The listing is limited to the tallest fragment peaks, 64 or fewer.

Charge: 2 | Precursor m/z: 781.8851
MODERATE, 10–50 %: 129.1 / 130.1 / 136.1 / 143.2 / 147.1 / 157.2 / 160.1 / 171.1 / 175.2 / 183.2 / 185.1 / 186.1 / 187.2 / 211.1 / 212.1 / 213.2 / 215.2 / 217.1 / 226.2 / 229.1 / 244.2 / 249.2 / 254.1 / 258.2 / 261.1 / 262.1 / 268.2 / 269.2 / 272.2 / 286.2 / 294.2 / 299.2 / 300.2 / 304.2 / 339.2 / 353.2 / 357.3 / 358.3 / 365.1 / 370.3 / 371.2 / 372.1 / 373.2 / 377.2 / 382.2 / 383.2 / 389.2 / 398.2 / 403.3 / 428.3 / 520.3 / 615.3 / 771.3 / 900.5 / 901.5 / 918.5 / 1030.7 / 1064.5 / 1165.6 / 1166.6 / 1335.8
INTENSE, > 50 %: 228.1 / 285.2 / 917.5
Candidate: VQGITFPNGEMQNK, 0.99
PTMs: none
Calculated monoisotopic mass: 1561.7559 Da
Bonds covered: 9 of 13
Taxon: Apis mellifera
Neutral mass: 1561.756 Da
Order not shown by the fragments: V1-Q2, P7-E10
Labelled peaks:
147.1,y1
261.1,y2
389.2,y3
520.3,y4
917.5,y8
1064.5,y9
1165.6,y10
1335.8,y12
228.1,b2
285.2,b3
398.2,b4
129.1,y1-18
244.2,y2-17
371.2,y3-18
900.5,y8-17
211.1,b2-17
268.2,b3-17
370.3,a4
918.5,y8 M+1
1166.6,y10 M+1

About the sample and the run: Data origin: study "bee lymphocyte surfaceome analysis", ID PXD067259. The sample was sourced from Apis mellifera. Sample conditions: material: hemocytes; extract: cell-surface tryptic shaving peptides. The protease used was trypsin. Acquisition details: instrument Orbitrap Exploris 240, fragmentation HCD. Fragment tolerance: 0.5 m/z.